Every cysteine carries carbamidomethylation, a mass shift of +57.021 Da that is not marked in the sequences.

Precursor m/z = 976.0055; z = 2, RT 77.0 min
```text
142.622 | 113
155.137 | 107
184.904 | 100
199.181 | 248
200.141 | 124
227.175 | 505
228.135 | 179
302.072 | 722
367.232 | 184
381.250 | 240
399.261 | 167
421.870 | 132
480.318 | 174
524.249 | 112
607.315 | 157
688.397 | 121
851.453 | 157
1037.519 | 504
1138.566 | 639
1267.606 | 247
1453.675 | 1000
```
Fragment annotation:
- 688.397: y7
- 851.453: y8 +Y
- 1037.519: y10 +GE
- 1138.566: y11 +T
- 1267.606: y12 +E
- 1453.675: y14 +GE
- 227.175: b2 +LL
- 399.261: b4 +AT
- 381.250: b4-H2O
- 480.318: b5-H2O
- 199.181: a2
Proposed sequence: LLATVGEETGEYGAAQLTK (high)
Mods: none
Formula: C85H139N21O31
Theoretical neutral mass: 1949.9946 Da
Mass error: +1.0 ppm
Precursor neutral mass: 1949.996 Da
Order not fixed by the main ion series: A3-T4, G6-E7, G10-E11, G13-K19

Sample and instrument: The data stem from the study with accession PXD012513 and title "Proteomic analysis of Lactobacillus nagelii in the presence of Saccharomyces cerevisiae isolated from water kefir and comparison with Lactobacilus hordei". Sample details: organism: Liquorilactobacillus hordei; strain: TMW 1.1822; material: whole culture cells; treatment: none (single culture); time: 10 hour; medium: water kefir medium. Cleaved with trypsin. The fragmentation method was HCD, and the measurements were made on Q Exactive HF.